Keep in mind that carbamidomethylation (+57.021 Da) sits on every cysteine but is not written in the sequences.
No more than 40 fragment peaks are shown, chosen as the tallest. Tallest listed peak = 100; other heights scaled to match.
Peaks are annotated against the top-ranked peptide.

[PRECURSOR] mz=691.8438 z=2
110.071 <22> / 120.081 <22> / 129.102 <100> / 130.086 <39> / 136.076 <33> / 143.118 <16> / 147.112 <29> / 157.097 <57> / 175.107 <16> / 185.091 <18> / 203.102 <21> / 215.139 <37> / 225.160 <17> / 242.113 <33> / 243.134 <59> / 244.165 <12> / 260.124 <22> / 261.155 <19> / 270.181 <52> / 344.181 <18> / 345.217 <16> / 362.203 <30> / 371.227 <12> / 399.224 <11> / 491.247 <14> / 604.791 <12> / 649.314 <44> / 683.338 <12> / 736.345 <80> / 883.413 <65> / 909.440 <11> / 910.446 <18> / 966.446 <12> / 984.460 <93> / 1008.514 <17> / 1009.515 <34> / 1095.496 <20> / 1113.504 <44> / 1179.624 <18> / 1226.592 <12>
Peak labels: y1 +K = 147.112, y2 +N = 261.155, y3 +T = 362.203, y4 +E = 491.247, y6 +GT = 649.314, y7 +S = 736.345, y8 +F = 883.413, y9 +T = 984.460, y10 +E = 1113.504, y11 +L = 1226.592, b2 +GV = 157.097, b3 +L = 270.181, b4 +E = 399.224, y1-NH3 = 130.086, y9-H2O = 966.446, y10-H2O = 1095.496, y11-H2O^2 = 604.791, a2 = 129.102, a4 = 371.227, internal LE-CO = 215.139, internal LE = 243.134, internal LET = 344.181, imm(F) = 120.081
Best match: GVLETFSGTETNK (99%)
Protein: GTP:AMP phosphotransferase AK3, mitochondrial (Ak3, Q9WTP7)
Residues: 191-203
Protein's organism: Mus musculus
Stretches of unproven order: G1-V2, G8-T9

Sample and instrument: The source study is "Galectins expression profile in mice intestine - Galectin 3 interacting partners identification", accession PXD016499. Organism(s): Mus musculus. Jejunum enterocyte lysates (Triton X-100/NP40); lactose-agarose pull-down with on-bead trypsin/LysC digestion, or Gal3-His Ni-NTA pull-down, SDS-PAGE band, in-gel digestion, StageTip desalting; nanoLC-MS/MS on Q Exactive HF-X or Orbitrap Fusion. Protease used: trypsin. The spectra were recorded with HCD fragmentation.